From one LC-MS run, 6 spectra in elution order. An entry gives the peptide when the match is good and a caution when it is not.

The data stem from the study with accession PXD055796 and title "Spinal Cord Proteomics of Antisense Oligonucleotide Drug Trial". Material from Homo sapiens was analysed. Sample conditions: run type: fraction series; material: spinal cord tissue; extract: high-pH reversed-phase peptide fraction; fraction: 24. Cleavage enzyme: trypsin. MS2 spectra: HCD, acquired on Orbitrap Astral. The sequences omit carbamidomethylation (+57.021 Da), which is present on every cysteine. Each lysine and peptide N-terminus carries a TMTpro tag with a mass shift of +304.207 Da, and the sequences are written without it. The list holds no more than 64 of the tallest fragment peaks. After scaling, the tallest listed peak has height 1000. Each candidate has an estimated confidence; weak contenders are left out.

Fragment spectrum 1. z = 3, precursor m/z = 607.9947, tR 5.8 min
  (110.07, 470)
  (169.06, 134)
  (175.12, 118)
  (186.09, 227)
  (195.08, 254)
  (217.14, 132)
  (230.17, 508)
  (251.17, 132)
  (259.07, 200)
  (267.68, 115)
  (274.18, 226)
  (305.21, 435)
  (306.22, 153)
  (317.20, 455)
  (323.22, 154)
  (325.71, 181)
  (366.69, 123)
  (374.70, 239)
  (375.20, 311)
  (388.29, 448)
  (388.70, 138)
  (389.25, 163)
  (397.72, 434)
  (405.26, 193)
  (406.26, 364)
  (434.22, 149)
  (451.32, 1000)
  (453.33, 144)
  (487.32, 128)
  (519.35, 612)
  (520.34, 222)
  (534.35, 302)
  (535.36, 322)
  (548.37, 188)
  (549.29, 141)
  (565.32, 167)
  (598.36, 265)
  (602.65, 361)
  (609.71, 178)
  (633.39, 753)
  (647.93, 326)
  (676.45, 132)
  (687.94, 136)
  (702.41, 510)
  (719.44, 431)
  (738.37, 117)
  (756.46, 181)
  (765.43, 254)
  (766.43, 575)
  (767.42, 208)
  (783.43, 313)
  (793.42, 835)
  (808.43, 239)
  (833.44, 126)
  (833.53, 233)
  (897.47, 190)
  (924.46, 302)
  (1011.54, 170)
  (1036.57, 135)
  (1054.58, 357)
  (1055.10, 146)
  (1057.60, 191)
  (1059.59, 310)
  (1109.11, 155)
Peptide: TLNCMIGQM[Oxidation]K isolated at M+2 [confident]
Calculated monoisotopic mass: 1818.9651 Da; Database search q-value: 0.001
Peak identities: 451.32 y1, 598.36 y2, 783.43 y4, 406.26 b1, 519.35 b2, 633.39 b3, 793.42 b4, 924.46 b5, 534.35 y2-CH4SO, 719.44 y4-CH4SO, 765.43 y4-H2O, 305.21 intact tag, 535.36 y2-CH4SO isotope, 766.43 y4-H2O isotope

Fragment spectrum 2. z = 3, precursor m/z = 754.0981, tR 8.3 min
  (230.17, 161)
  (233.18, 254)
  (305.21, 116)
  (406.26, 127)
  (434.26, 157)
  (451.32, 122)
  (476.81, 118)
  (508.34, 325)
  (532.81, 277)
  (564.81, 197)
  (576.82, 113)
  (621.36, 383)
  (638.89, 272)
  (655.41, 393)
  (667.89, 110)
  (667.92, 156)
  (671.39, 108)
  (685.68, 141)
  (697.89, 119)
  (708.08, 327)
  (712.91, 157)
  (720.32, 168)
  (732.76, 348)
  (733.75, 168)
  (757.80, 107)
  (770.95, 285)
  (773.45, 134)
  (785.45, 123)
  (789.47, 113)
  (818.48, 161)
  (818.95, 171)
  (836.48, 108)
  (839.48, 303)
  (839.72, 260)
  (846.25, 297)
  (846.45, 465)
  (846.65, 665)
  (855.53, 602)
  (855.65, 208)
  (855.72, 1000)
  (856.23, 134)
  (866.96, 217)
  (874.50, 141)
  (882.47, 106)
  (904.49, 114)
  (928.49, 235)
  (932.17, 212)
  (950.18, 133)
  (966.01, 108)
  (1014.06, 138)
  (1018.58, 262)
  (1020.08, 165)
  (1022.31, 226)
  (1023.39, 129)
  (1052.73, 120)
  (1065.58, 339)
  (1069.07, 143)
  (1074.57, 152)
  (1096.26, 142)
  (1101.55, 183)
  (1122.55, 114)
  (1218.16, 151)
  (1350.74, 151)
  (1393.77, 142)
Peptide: EKM[Oxidation]DLVTYFGK isolated at M+1 [confident]
Calculated monoisotopic mass: 2258.2802 Da; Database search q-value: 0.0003
Peak identities: 451.32 y1, 508.34 y2, 655.41 y3, 818.48 y4, 1018.58 y6, 434.26 b1, 564.81 b4++, 621.36 b5++, 406.26 a1, 305.21 intact tag

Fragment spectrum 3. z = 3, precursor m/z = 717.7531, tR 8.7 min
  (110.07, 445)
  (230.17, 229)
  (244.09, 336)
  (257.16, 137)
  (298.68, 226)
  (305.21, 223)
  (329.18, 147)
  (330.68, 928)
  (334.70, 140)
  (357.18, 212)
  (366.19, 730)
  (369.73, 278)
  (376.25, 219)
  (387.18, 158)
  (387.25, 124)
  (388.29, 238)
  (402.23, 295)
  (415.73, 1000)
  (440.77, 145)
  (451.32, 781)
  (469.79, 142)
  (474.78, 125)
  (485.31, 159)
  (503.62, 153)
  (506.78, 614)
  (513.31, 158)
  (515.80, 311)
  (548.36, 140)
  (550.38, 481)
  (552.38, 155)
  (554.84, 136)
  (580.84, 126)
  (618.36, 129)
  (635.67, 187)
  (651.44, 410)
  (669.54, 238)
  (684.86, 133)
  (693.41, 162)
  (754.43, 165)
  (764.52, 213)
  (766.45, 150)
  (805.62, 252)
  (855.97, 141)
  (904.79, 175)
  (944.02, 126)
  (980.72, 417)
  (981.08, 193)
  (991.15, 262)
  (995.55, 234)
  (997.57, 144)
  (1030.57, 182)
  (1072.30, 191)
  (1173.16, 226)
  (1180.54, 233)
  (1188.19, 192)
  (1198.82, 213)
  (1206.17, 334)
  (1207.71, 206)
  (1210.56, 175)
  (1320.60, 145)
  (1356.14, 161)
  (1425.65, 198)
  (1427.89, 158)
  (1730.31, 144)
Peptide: AHM[Oxidation]AVLSIQDLTVK isolated at M+1 [confident]
Calculated monoisotopic mass: 2149.2426 Da; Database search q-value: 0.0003
Peak identities: 451.32 y1, 550.38 y2, 651.44 y3, 764.52 y4, 1207.71 y8, 376.25 b1, 513.31 b2, 257.16 b2++, 330.68 b3++, 366.19 b4++, 415.73 b5++, 1030.57 b7, 766.45 b5-CH4SO, 506.78 b7-H2O++, 684.86 b10-H2O++, 485.31 a2, 244.09 internal QD, 329.18 internal SIQ, 357.18 internal IQD, 110.07 Imm-H, 305.21 intact tag

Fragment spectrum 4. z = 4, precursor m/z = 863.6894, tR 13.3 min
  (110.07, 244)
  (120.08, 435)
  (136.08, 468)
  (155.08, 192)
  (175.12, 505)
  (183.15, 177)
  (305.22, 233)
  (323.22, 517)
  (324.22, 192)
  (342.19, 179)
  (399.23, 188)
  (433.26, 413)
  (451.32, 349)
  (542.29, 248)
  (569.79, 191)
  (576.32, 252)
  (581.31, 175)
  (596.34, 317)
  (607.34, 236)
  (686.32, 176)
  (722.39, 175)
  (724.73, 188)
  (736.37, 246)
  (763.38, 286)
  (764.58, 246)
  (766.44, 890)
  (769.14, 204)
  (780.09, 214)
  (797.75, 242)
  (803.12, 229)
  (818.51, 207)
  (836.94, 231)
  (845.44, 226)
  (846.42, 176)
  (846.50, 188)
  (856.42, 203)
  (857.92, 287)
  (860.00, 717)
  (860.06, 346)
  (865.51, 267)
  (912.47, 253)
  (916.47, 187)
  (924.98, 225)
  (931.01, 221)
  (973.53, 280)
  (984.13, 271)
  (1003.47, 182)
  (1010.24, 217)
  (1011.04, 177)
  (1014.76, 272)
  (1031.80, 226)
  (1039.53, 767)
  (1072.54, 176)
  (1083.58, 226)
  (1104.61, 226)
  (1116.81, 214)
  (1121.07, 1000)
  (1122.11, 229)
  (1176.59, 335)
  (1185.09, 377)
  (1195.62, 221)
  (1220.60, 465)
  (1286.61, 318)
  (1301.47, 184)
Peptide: AYGLGVM[Oxidation]AQYGGDNYRPFCTEALPLLVR [fairly confident]
Calculated monoisotopic mass: 3450.7389 Da; Error: -3.0 ppm; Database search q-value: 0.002
Peak identities: 175.12 y1, 924.98 y15++, 1039.53 y18++, 1121.07 y19++, 1185.09 y20++, 1220.60 y21++, 596.34 b3, 766.44 b5, 865.51 b6, 1083.58 b8, 916.47 y15-NH3++, 1176.59 y20-NH3++, 120.08 Imm-F, 136.08 Imm-Y

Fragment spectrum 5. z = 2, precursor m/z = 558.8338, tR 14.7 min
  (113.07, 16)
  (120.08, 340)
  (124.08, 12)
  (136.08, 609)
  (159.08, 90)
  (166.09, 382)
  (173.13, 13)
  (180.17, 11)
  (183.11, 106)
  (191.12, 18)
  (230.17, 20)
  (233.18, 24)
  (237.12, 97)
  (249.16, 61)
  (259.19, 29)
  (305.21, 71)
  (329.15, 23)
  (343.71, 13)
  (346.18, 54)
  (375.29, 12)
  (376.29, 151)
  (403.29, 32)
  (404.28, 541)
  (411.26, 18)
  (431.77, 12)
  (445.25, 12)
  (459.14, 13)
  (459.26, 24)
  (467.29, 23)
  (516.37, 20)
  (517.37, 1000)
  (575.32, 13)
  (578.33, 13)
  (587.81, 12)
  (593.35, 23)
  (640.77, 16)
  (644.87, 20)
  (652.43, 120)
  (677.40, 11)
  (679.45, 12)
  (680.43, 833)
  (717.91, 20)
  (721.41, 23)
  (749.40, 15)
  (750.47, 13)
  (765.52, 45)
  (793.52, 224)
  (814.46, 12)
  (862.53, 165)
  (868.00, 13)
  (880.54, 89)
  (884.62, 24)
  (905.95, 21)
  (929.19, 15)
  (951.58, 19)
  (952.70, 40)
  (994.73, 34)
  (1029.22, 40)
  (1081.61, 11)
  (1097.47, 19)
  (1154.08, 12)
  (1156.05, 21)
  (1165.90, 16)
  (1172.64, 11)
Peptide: VLYLSAF [fairly confident]
Calculated monoisotopic mass: 1115.6551 Da; Error: -1.9 ppm; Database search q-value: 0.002
Peak identities: 166.09 y1, 237.12 y2, 404.28 b1, 517.37 b2, 680.43 b3, 793.52 b4, 880.54 b5, 951.58 b6, 862.53 b5-H2O, 376.29 a1, 652.43 a3, 765.52 a4, 159.08 internal SA, 120.08 Imm-F, 136.08 Imm-Y, 305.21 intact tag

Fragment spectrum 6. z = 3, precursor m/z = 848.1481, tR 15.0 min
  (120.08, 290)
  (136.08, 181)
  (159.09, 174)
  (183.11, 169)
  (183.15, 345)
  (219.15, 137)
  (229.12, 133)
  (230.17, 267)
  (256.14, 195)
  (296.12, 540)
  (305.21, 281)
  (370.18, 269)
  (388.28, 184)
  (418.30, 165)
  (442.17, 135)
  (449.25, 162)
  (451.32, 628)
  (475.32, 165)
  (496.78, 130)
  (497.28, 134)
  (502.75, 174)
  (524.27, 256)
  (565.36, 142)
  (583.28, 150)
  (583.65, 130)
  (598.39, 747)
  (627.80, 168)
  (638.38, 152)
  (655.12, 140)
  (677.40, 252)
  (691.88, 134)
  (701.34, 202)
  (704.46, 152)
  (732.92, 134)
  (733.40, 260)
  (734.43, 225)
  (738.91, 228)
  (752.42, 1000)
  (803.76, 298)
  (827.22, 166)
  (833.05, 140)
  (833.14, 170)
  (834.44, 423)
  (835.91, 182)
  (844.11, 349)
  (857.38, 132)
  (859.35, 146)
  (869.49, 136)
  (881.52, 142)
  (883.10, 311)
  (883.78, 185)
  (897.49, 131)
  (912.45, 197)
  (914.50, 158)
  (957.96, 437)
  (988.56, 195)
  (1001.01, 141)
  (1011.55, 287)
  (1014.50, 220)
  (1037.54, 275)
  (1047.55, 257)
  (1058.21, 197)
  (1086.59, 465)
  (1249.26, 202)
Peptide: no reliable match